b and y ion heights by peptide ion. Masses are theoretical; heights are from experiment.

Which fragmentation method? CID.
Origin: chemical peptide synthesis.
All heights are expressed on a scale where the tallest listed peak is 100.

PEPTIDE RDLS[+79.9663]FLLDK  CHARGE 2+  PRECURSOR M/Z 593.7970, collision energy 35
[
[244.658, 18] "y4^2"
[262.140, 35] "y2"
[272.135, 14] "b2"
[276.613, 12] "b4^2"
[318.192, 8] "y5^2"
[350.147, 15] "b5^2"
[375.224, 27] "y3"
[385.219, 15] "b3"
[401.691, 13] "y6^2"
[406.689, 64] "b6^2"
[458.233, 40] "y7^2"
[463.231, 100] "b7^2"
[488.308, 25] "y4"
[515.746, 52] "y8^2"
[520.744, 33] "b8^2"
[552.218, 25] "b4"
[635.376, 24] "y5"
[699.286, 12] "b5"
[802.375, 13] "y6"
[812.370, 24] "b6"
[915.459, 6] "y7"
[925.454, 18] "b7"
[1030.486, 4] "y8"
[1040.481, 24] "b8"
]

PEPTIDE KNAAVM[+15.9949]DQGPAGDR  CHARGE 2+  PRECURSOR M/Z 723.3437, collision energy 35
[
[243.145, 4] "b2"
[314.182, 3] "b3"
[347.167, 10] "y3"
[385.219, 7] "b4"
[466.219, 3] "b9^2"
[481.703, 1] "y9^2"
[484.288, 13] "b5"
[514.745, 6] "b10^2"
[515.257, 15] "y5"
[531.238, 4] "y10^2"
[550.264, 3] "b11^2"
[566.756, 4] "y11^2"
[572.279, 25] "y6"
[578.774, 1] "b12^2"
[602.275, 4] "y12^2"
[631.323, 12] "b6"
[636.288, 7] "b13^2"
[659.296, 30] "y13^2"
[700.337, 100] "y7"
[746.350, 49] "b7"
[815.364, 25] "y8"
[874.409, 10] "b8"
[931.430, 4] "b9"
[962.400, 34] "y9"
[1061.468, 22] "y10"
[1099.520, 4] "b11"
[1132.505, 16] "y11"
[1156.542, 3] "b12"
[1203.542, 9] "y12"
[1271.568, 18] "b13"
[1317.585, 13] "y13"
]

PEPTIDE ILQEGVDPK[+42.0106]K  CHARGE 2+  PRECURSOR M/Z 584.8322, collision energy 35
[
[227.175, 20] "b2"
[314.687, 1] "y5^2"
[317.218, 17] "y2"
[343.198, 1] "y6^2"
[355.234, 28] "b3"
[414.271, 100] "y3"
[471.748, 98] "y8^2"
[484.277, 36] "b4"
[511.779, 11] "b9^2"
[528.290, 27] "y9^2"
[529.298, 92] "y4"
[541.298, 12] "b5"
[628.366, 21] "y5"
[640.366, 33] "b6"
[685.388, 93] "y6"
[755.393, 60] "b7"
[814.430, 82] "y7"
[852.446, 7] "b8"
[942.489, 54] "y8"
[1022.552, 42] "b9"
[1055.573, 5] "y9"
]

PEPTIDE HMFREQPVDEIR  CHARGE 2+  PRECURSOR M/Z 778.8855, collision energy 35
[
[269.107, 9] "b2"
[288.203, 76] "y2"
[364.701, 12] "y6^2"
[415.192, 7] "b6^2"
[416.175, 11] "b3"
[417.246, 67] "y3"
[463.719, 18] "b7^2"
[493.251, 9] "y8^2"
[532.273, 8] "y4"
[571.302, 28] "y9^2"
[572.276, 18] "b4"
[631.341, 21] "y5"
[635.288, 10] "b10^2"
[644.836, 8] "y10^2"
[691.830, 18] "b11^2"
[701.319, 10] "b5"
[710.356, 13] "y11^2"
[728.394, 10] "y6"
[829.377, 21] "b6"
[856.452, 13] "y7"
[985.495, 9] "y8"
[1025.499, 6] "b8"
[1140.526, 100] "b9"
[1141.596, 54] "y9"
[1269.568, 50] "b10"
[1288.664, 2] "y10"
[1382.652, 13] "b11"
]

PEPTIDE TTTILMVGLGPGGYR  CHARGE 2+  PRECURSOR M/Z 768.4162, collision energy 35
[
[338.182, 2] "y2"
[395.204, 7] "y3"
[417.234, 2] "b4"
[530.318, 4] "b5"
[549.278, 71] "y5"
[560.303, 1] "y11^2"
[606.299, 100] "y6"
[661.359, 8] "b6"
[667.368, 5] "y13^2"
[717.892, 3] "y14^2"
[719.383, 19] "y7"
[760.427, 8] "b7"
[776.405, 52] "y8"
[817.449, 13] "b8"
[875.473, 15] "y9"
[930.533, 39] "b9"
[987.554, 39] "b10"
[1006.514, 18] "y10"
[1119.598, 9] "y11"
[1141.629, 5] "b12"
[1198.650, 3] "b13"
[1361.713, 2] "b14"
]

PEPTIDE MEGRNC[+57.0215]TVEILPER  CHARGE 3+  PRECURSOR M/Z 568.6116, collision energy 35
[
[175.119, 3] "y1"
[201.111, 4] "y3^2"
[257.653, 2] "y4^2"
[261.090, 8] "b2"
[294.632, 1] "b5^2"
[304.162, 1] "y2"
[314.195, 3] "y5^2"
[374.647, 2] "b6^2"
[378.716, 4] "y6^2"
[401.214, 100] "y3"
[425.171, 12] "b7^2"
[428.250, 6] "y7^2"
[474.705, 31] "b8^2"
[478.774, 3] "y8^2"
[514.298, 55] "y4"
[539.226, 58] "b9^2"
[558.790, 3] "y9^2"
[588.256, 7] "b5"
[595.768, 58] "b10^2"
[627.382, 49] "y5"
[652.310, 46] "b11^2"
[693.862, 1] "y11^2"
[700.837, 3] "b12^2"
[722.372, 44] "y12^2"
[748.286, 2] "b6"
[756.425, 82] "y6"
[765.358, 3] "b13^2"
[786.894, 21] "y13^2"
[849.334, 8] "b7"
[855.493, 13] "y7"
[948.403, 13] "b8"
[956.541, 1] "y8"
[1077.445, 6] "b9"
[1190.529, 2] "b10"
]

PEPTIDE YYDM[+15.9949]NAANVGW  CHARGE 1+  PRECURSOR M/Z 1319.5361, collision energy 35
[
[589.196, 1] "b4"
[617.304, 4] "y6"
[703.239, 3] "b5"
[731.347, 1] "y7"
[774.276, 7] "b6"
[845.313, 10] "b7"
[878.383, 11] "y8"
[959.356, 13] "b8"
[993.409, 3] "y9"
[1058.425, 100] "b9"
[1115.446, 15] "b10"
]

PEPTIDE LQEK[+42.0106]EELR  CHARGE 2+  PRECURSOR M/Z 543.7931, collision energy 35
[
[175.119, 3] "y1"
[242.150, 28] "b2"
[288.203, 16] "y2"
[371.193, 7] "b3"
[417.246, 8] "y3"
[423.222, 2] "y6^2"
[487.251, 14] "y7^2"
[670.341, 3] "b5"
[716.394, 21] "y5"
[799.383, 7] "b6"
[845.436, 100] "y6"
[912.467, 5] "b7"
[973.495, 2] "y7"
]

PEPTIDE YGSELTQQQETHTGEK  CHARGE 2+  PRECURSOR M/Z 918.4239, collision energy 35
[
[308.124, 2] "b3"
[333.177, 9] "y3"
[434.225, 26] "y4"
[437.167, 5] "b4"
[529.249, 1] "y9^2"
[550.251, 9] "b5"
[571.283, 26] "y5"
[643.802, 8] "y11^2"
[651.298, 6] "b6"
[672.331, 44] "y6"
[700.344, 25] "y12^2"
[701.815, 1] "b12^2"
[752.339, 1] "b13^2"
[764.866, 17] "y13^2"
[779.357, 12] "b7"
[780.850, 3] "b14^2"
[801.374, 42] "y7"
[808.382, 21] "y14^2"
[836.892, 27] "y15^2"
[845.371, 27] "b15^2"
[907.416, 6] "b8"
[929.432, 20] "y8"
[1035.474, 10] "b9"
[1057.491, 49] "y9"
[1164.517, 16] "b10"
[1185.549, 44] "y10"
[1265.564, 7] "b11"
[1286.597, 100] "y11"
[1399.681, 22] "y12"
[1402.623, 28] "b12"
[1503.671, 20] "b13"
[1560.693, 6] "b14"
[1615.756, 1] "y14"
[1672.777, 1] "y15"
[1689.735, 6] "b15"
]

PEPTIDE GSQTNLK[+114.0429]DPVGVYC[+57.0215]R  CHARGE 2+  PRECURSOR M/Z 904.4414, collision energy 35
[
[335.150, 4] "y2"
[374.167, 2] "b4"
[488.210, 1] "b5"
[498.213, 38] "y3"
[597.281, 6] "y4"
[601.294, 8] "b6"
[654.303, 61] "y5"
[717.862, 5] "y11^2"
[753.371, 3] "y6"
[768.385, 5] "y12^2"
[832.415, 3] "y13^2"
[843.432, 23] "b7"
[850.424, 100] "y7"
[875.931, 3] "y14^2"
[958.459, 35] "b8"
[965.451, 49] "y8"
[1154.580, 28] "b10"
[1207.589, 25] "y9"
[1211.601, 3] "b11"
[1310.670, 21] "b12"
[1320.673, 9] "y10"
[1434.716, 4] "y11"
[1473.733, 4] "b13"
[1535.763, 2] "y12"
[1633.764, 2] "b14"
]

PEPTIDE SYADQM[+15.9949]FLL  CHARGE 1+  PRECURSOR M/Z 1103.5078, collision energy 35
[
[437.167, 2] "b4"
[539.290, 7] "y4"
[565.225, 2] "b5"
[667.348, 7] "y5"
[712.261, 13] "b6"
[782.375, 6] "y6"
[853.412, 10] "y7"
[859.329, 36] "b7"
[972.413, 100] "b8"
]

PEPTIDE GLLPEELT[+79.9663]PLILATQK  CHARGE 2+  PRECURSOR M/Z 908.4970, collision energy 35
[
[275.171, 1] "y2"
[284.197, 2] "b3"
[376.219, 5] "y3"
[381.250, 1] "b4"
[447.256, 6] "y4"
[510.292, 2] "b5"
[532.791, 1] "y9^2"
[560.340, 15] "y5"
[589.333, 2] "y10^2"
[639.335, 4] "b6"
[653.855, 2] "y11^2"
[673.424, 6] "y6"
[718.376, 14] "y12^2"
[752.419, 10] "b7"
[766.902, 100] "y13^2"
[786.508, 9] "y7"
[823.444, 16] "y14^2"
[879.986, 70] "y15^2"
[883.561, 31] "y8"
[933.433, 2] "b8"
[1030.486, 3] "b9"
[1064.575, 10] "y9"
[1143.570, 2] "b10"
[1177.659, 8] "y10"
[1256.654, 6] "b11"
[1306.702, 2] "y11"
[1369.738, 5] "b12"
[1440.775, 3] "b13"
[1532.797, 4] "y13"
[1541.823, 2] "b14"
[1669.881, 2] "b15"
]